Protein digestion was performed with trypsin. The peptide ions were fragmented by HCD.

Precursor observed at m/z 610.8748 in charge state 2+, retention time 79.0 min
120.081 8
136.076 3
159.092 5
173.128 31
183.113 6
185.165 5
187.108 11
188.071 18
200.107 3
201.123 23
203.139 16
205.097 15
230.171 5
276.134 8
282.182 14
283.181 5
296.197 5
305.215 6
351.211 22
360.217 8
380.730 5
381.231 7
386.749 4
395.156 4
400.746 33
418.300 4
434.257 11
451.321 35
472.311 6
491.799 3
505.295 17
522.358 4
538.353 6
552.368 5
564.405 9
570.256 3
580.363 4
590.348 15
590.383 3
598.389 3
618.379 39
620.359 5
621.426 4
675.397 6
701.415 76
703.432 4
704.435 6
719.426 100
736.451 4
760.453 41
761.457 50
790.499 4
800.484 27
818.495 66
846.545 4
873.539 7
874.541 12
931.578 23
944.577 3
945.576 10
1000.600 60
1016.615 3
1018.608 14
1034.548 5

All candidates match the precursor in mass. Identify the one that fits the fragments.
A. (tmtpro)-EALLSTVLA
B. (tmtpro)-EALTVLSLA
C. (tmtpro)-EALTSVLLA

B. b and y ions matched in the spectrum: 6 for A, 8 for B and 6 for C.

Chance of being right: 99%
Peaks accounted for: y2+ at 203.139 | b1+ at 434.257 | b2+ at 505.295 | b3+ at 618.379 | b4+ at 719.426 | b5+ at 818.495 | b6+ at 931.578 | b7+ at 1018.608 | b4-H2O+ at 701.415 | b5-H2O+ at 800.484 | b7-H2O+ at 1000.600 | a3+ at 590.383 | a5+ at 790.499 | internal-TV-CO at 173.128 | internal-TV-H2O at 183.113 | internal-TV at 201.123 | intact tag at 305.215